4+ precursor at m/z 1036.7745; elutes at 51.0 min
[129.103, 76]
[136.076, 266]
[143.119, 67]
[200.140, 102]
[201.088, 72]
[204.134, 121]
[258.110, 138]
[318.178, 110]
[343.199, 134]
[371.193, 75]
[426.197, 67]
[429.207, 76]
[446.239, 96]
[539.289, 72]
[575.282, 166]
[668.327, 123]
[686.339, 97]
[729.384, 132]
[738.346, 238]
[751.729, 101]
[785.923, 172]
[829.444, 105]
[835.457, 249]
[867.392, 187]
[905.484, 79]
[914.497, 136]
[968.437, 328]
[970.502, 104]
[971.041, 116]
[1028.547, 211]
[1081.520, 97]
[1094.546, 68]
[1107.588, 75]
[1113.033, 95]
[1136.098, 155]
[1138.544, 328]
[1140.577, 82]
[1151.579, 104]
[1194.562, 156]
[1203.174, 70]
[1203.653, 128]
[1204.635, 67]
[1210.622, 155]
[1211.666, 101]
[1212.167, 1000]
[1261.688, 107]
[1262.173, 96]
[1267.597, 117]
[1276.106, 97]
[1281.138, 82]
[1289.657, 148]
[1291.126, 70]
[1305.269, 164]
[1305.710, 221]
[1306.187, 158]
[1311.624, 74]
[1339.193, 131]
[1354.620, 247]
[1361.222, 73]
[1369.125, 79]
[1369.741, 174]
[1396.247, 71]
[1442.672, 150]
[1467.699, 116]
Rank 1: LRELSETKEIEEIVSALDGTGYSGVLSEGLTEYEQNGK 0.99
Modified residues: none
Elemental formula: C178H287N45O68
Precursor mass error: +7.4 ppm
Explained intensity: 51%
Bond coverage: 23 of 37
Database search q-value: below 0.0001
Protein match: A-type ATP synthase subunit C (atpC, Q6LYE9)
Organism: Methanococcus maripaludis
Labelled peaks: 129.103 [y1-H2O] | 136.076 [immonium Y] | 204.134 [y2] | 258.110 [internal EQ] | 318.178 [y3] | 429.207 [y4-NH3] | 446.239 [y4] | 575.282 [y5] | 729.384 [b12++] | 738.346 [y6] | 785.923 [b13++] | 829.444 [b7] | 835.457 [b14++] | 867.392 [y7] | 905.484 [b16-H2O++] | 914.497 [b16++] | 968.437 [y8] | 971.041 [b17++] | 1028.547 [b18++] | 1081.520 [y9] | 1107.588 [b20++] | 1136.098 [b21++] | 1138.544 [y10] | 1194.562 [y23++] | 1267.597 [y11] | 1281.138 [b24-NH3++] | 1289.657 [b24++] | 1339.193 [b25++] | 1354.620 [y12] | 1467.699 [y13]

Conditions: Species in the dataset: Nitratidesulfovibrio vulgaris str. Hildenborough and Methanococcus maripaludis S2. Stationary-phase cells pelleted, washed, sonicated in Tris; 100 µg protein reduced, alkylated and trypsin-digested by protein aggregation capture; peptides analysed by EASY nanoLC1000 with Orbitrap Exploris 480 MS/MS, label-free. Conditions of this sample: material: whole cells; medium: CCMA medium, anaerobic, 37 °C; time: stationary phase. Digest: trypsin. Instrument and fragmentation method: Orbitrap Exploris 480, HCD.